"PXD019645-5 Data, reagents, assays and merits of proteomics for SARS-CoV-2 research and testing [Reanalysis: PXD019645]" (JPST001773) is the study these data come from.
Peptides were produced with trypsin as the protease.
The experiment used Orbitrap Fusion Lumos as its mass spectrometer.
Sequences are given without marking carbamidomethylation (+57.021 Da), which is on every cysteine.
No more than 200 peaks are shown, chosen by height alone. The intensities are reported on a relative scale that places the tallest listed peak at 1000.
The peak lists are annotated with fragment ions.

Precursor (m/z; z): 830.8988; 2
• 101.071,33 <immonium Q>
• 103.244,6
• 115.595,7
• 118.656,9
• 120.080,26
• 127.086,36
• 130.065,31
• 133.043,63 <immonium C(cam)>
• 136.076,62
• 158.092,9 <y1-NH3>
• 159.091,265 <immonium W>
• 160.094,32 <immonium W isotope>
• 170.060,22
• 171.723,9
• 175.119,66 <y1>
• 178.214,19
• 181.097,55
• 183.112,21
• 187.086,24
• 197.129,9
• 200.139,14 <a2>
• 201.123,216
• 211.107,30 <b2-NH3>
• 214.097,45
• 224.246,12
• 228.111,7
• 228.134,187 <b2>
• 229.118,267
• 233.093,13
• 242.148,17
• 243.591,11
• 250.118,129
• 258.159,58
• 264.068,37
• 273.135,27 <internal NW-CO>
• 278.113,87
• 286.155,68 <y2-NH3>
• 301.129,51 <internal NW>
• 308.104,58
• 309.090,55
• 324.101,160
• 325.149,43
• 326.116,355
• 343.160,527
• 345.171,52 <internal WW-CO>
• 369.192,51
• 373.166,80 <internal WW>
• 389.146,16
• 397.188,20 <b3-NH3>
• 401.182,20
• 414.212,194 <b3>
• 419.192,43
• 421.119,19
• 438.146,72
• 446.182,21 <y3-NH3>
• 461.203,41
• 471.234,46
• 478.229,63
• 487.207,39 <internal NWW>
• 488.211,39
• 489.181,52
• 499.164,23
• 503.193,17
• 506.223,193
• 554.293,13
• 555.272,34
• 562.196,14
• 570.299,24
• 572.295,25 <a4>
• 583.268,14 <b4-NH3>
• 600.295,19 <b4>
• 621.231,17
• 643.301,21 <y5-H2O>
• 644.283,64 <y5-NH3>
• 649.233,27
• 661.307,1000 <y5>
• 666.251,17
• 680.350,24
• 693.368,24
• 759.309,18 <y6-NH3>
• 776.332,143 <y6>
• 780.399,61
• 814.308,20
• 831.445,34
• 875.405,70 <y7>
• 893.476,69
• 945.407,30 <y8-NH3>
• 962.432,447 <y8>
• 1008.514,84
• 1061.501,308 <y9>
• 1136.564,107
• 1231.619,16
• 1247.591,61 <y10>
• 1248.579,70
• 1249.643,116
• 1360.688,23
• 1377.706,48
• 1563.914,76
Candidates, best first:
1. LNWWVSVDPTCQR | 99%
Intensity explained: 46%
Backbone bonds with an ion: 8 of 12
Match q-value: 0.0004
Observed mass: 1659.783 Da